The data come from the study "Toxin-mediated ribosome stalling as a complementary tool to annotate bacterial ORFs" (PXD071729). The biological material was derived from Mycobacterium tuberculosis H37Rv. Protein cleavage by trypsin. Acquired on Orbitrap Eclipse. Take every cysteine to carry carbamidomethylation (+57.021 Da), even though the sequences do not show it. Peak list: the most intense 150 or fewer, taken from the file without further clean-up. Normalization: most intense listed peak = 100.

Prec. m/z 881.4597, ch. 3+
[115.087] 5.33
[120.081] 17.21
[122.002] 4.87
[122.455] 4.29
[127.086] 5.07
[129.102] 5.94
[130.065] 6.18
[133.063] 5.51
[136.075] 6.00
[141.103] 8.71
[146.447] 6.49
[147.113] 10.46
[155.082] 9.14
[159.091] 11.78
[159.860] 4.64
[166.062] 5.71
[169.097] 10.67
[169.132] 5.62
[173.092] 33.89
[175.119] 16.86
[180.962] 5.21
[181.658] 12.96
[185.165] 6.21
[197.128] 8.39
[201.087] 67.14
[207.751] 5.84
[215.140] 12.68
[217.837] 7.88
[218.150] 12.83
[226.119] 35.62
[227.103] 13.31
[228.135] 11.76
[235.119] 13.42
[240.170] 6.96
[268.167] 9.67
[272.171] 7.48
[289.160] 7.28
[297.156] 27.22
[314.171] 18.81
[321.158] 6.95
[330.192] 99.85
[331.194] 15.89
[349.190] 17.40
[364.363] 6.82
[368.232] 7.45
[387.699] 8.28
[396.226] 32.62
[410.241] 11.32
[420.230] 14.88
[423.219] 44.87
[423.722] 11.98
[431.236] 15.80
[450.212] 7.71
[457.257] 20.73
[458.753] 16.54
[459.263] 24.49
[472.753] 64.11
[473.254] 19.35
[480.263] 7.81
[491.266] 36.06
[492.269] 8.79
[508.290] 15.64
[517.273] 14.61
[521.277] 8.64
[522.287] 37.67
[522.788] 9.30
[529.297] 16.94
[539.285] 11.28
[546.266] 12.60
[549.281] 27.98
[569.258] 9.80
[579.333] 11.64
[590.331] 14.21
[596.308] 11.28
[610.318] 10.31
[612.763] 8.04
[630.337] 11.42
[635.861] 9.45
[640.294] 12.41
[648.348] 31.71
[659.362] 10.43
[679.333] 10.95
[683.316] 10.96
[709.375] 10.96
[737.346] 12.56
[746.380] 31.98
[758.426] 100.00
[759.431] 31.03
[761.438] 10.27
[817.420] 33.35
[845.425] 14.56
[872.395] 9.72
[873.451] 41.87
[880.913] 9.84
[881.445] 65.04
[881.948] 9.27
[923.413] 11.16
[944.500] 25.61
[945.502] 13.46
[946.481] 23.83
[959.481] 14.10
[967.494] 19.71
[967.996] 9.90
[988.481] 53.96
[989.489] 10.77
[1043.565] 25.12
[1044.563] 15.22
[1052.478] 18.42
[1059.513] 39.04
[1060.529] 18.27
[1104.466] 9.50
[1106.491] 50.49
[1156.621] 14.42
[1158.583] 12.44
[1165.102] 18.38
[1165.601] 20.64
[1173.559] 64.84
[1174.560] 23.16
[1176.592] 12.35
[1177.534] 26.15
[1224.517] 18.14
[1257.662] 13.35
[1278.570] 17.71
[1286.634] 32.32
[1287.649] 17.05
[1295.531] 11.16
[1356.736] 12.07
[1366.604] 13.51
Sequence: AELPQAVPHSGAVVLNADDPAVAAMAK
ID confidence: confident
Mods: none
Theoretical neutral mass: 2641.3534 Da
Organism: Mycobacterium tuberculosis
Precursor neutral mass: 2641.357 Da
Stretches of unproven order: A1-E2, P4-Q5, P8-A12, P20-A21
Annotated peaks: 129.102 y1-H2O, 147.113 y1, 173.092 a2, 201.087 b2, 218.150 y2, 228.135 internal GAV, 268.167 internal AVP, 297.156 internal PQA, 314.171 b3, 349.190 y3, 396.226 internal PQAV, 410.241 internal LPQA, 420.230 y4, 450.212 internal PHSGA, 491.266 y5, 492.269 y5 isotope, 521.277 b5-H2O, 539.285 b5, 549.281 internal PHSGAV, 590.331 y6, 610.318 b6, 630.337 internal PQAVPH, 758.426 y8, 759.431 y8 isotope, 873.451 y9, 967.494 y20^2, 967.996 y20^2 isotope, 988.481 y10, 989.489 y10 isotope, 1059.513 y11, 1158.583 b12, 1165.102 y24^2, 1165.601 y24^2 isotope, 1173.559 y12, 1174.560 y12 isotope, 1257.662 b13, 1286.634 y13, 1356.736 b14
Another precursor seems to contribute: FRGFDNWEGDAATACEASLDQQR/3 at m/z 882.05, with 175.119 y1, 431.236 y3, 546.266 y4, 746.380 y6, 817.420 y7, 923.413 b7, 1106.491 y9, 1177.534 y10, 1278.570 y11